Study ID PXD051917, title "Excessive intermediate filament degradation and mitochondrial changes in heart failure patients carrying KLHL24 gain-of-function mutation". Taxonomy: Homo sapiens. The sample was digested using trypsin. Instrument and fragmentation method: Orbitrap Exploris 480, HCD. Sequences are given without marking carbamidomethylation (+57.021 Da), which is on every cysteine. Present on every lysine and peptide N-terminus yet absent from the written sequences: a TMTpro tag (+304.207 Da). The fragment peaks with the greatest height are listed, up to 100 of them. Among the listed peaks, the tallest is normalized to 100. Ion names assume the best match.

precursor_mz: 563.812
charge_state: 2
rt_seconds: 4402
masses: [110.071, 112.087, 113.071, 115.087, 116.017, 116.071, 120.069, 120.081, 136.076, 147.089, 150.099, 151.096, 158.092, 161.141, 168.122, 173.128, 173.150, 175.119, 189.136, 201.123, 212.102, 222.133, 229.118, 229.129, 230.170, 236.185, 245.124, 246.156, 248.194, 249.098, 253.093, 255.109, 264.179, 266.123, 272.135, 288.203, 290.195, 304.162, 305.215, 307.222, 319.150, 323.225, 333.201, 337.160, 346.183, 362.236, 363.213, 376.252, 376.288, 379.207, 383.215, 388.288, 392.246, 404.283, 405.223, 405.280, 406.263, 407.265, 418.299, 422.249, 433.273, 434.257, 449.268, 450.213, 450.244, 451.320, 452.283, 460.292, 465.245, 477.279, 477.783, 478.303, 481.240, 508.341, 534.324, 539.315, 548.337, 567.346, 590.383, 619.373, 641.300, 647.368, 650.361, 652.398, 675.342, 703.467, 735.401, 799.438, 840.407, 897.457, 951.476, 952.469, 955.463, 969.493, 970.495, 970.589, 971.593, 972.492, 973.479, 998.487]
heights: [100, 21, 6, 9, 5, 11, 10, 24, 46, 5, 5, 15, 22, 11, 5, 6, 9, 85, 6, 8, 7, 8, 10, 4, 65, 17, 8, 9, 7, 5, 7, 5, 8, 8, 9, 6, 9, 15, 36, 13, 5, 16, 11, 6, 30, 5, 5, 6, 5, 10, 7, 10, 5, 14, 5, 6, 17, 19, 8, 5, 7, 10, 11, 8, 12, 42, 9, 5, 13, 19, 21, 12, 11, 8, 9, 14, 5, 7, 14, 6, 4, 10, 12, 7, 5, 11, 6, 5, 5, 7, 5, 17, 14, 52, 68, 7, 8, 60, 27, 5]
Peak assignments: 175.119 (y1 +R); 346.183 (y3 +GN); 675.342 (y6 +SIE); 452.283 (b1 +F); 539.315 (b2 +S); 652.398 (b3 +I); 158.092 (y1-NH3); 272.135 (y2-NH3); 112.087 (immonium R-NH3); 120.081 (immonium F); 305.215 (cleaved tag)
Best hit: FSIEGNR
ID confidence: high
PTMs: only the fixed ones; Molecular formula: C43[13C]7H80N12[15N]2O15; Calculated monoisotopic mass: 1125.6103 Da; Explained intensity: 18%; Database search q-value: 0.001; Protein's organism: Homo sapiens; Precursor neutral mass: 1125.609 Da